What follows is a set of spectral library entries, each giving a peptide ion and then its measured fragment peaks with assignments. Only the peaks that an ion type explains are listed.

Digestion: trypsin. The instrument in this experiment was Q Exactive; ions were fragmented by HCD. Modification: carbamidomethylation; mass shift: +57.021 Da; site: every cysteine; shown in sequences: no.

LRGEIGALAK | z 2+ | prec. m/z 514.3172
(84.045 47) imm(E-H2O)
(84.082 416) imm(K-NH3)
(86.097 999) imm(L/I)
(101.108 48) imm(K)
(102.056 36) imm(E)
(112.088 32) imm(R-NH3)
(129.103 651) y1-H2O+
(130.087 431) y1-NH3+
(147.113 564) y1+
(200.140 102) y2-H2O+
(201.125 50) y2-NH3+
(218.151 365) y2+
(253.166 71) b2-NH3+
(270.194 36) b2+
(331.235 52) y3+
(349.204 56) b7++
(397.233 64) b8-NH3++
(456.259 70) b4+
(626.364 144) b6+
(669.405 240) a7+
(680.380 32) b7-NH3+
(697.400 647) b7+
(758.443 44) y8+
(782.490 431) a8+
(793.457 49) b8-NH3+
(810.484 326) b8+
(853.526 228) a9+
(881.522 152) b9+
Est. probability: 99%

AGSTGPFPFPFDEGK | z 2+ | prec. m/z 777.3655
(120.081 454) imm(F)
(129.065 144) b2+
(129.102 474) y1-H2O+
(130.086 272) y1-NH3+
(147.113 404) y1+
(204.135 76) y2+
(216.098 86) b3+
(315.167 102) y3-H2O+
(333.177 98) y3+
(360.154 194) internal PFD
(448.202 138) y4+
(489.197 115) internal PFDE
(674.314 156) y6-H2O+
(692.325 999) y6+
(936.447 713) y8+
(1083.516 116) y9+
Est. probability: 99%

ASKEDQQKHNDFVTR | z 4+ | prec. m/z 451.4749
(131.081 310) a2+
(175.119 686) y1+
(216.134 430) internal SK
(259.141 315) y2-NH3+
(276.167 979) y2+
(375.236 999) y3+
(444.719 277) y7++
(522.302 855) y4+
(637.322 305) y5+
(641.295 230) b11++
(750.350 271) y12-NH3++
(751.375 636) y6+
(758.866 288) y12++
(888.437 608) y7+
Est. probability: 99%